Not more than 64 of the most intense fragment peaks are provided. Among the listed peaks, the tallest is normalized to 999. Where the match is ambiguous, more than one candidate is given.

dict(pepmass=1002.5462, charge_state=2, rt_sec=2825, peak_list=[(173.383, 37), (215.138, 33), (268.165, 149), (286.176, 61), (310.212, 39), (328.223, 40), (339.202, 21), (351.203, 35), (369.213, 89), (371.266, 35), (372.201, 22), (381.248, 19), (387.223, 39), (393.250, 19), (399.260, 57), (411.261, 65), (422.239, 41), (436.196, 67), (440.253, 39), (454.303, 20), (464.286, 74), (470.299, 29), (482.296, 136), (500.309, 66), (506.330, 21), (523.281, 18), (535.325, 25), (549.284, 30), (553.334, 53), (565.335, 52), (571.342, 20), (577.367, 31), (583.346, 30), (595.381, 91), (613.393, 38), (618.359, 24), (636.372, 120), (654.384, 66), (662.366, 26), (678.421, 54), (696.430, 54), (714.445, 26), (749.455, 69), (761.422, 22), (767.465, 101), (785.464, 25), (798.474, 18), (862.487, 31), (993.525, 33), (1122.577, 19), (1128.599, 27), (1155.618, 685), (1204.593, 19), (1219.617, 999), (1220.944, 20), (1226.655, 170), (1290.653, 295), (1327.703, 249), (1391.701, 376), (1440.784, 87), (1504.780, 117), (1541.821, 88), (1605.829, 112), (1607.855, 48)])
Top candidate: ATLLTLTAPEMTVLLGGM[+15.9949]R
Reliability: 99%
Backbone bonds with an ion: 13 of 18
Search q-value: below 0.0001
Protein match: Catalase-peroxidase (katG, A0A0D8FQQ1)
Precursor neutral mass: 2003.078 Da
Assignments: int TL at 215.138; b(3)-H2O at 268.165; b(3) at 286.176; int TLL-H2O at 310.212; int TLL at 328.223; a(4) at 371.266; y(4)-CH4SO at 372.201; b(4)-H2O at 381.248; int TLTA at 387.223; b(4) at 399.260; y(4) at 436.196; b(5)-H2O at 482.296; b(5) at 500.309; y(5) at 549.284; b(6)-H2O at 595.381; b(6) at 613.393; y(6) at 662.366; b(7)-H2O at 696.430; b(7) at 714.445; y(7) at 761.422; b(8)-H2O at 767.465; b(8) at 785.464; y(8) at 862.487; y(9) at 993.525; y(10) at 1122.577; y(11)-CH4SO at 1155.618; y(11) at 1219.617; y(12)-CH4SO at 1226.655; y(12) at 1290.653; y(13)-CH4SO at 1327.703; y(13) at 1391.701; y(14)-CH4SO at 1440.784; y(14) at 1504.780; y(15) at 1605.829

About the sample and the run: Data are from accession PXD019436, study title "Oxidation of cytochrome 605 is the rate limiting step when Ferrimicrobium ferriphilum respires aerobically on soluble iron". The origin of the sample is Ferrimicrobium acidiphilum DSM 19497. Sample conditions: strain: DSM 19497; material: cells. Enzyme: trypsin. Fragmentation: HCD; instrument: Orbitrap Fusion.